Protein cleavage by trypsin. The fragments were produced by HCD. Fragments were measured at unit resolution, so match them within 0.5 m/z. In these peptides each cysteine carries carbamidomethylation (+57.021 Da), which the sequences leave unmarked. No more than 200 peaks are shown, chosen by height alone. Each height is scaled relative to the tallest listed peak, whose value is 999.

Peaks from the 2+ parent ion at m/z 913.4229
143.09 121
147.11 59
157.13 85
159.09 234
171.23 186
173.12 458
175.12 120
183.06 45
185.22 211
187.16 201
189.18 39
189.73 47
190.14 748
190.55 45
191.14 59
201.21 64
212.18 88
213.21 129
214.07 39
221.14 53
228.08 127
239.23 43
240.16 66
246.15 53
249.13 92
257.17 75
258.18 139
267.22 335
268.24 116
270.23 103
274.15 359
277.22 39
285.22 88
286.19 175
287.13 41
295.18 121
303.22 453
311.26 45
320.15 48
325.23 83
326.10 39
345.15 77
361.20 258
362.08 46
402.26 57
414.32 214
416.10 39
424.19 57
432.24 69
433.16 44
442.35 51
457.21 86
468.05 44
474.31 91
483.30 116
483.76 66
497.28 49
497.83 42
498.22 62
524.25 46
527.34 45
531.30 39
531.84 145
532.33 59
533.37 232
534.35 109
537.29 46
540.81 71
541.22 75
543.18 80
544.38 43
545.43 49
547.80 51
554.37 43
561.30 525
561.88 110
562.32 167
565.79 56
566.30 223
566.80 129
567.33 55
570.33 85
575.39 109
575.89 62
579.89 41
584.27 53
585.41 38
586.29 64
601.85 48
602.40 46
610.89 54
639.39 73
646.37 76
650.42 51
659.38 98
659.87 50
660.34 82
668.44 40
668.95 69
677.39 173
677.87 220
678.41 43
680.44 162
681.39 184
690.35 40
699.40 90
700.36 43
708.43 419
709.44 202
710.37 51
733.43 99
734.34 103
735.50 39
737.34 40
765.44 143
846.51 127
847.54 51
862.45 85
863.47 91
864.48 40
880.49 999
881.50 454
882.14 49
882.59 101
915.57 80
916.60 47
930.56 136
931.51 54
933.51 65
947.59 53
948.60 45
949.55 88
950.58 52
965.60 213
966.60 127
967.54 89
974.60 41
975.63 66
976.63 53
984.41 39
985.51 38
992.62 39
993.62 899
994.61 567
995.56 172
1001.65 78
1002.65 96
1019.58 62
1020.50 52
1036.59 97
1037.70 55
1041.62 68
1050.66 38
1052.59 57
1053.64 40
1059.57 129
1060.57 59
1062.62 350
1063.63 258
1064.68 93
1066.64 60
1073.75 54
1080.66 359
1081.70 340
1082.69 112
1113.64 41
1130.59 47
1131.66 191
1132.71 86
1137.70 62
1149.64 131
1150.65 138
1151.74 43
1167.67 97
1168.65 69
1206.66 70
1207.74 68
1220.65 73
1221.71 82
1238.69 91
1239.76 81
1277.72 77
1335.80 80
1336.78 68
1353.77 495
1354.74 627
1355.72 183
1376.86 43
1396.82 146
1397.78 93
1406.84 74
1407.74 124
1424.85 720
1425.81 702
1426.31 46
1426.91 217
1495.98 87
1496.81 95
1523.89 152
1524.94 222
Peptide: FFEHFGDLSSADAVLGN
Probability: 0.99
Modifications: none
Elemental formula: C83H116N20O27
Calculated monoisotopic mass: 1824.8319 Da
Precursor error: -0.3 ppm
Backbone bonds with an ion: 14 of 16
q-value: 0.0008
Neutral mass: 1824.831 Da
Cleavage: one end was not made by the enzyme
Order not fixed by the main ion series: G16-N17
Assigned peaks: [(190.14, "y2"), (303.22, "y3"), (402.26, "y4"), (659.38, "y7"), (295.18, "b2"), (424.19, "b3"), (561.30, "b4"), (708.43, "b5"), (765.44, "b6"), (880.49, "b7"), (993.62, "b8"), (1080.66, "b9"), (1167.67, "b10"), (1238.69, "b11"), (1353.77, "b12"), (1424.85, "b13"), (1523.89, "b14"), (285.22, "y3-H2O"), (570.33, "y6-H2O"), (277.22, "b2-H2O"), (690.35, "b5-H2O"), (862.45, "b7-H2O"), (975.63, "b8-H2O"), (1062.62, "b9-H2O"), (1149.64, "b10-H2O"), (1220.65, "b11-H2O"), (267.22, "a2"), (533.37, "a4"), (680.44, "a5"), (709.44, "b5 iso1"), (881.50, "b7 iso1"), (994.61, "b8 iso1"), (1063.63, "b9-H2O iso1"), (1168.65, "b10 iso1"), (1239.76, "b11 iso1"), (1425.81, "b13 iso1")]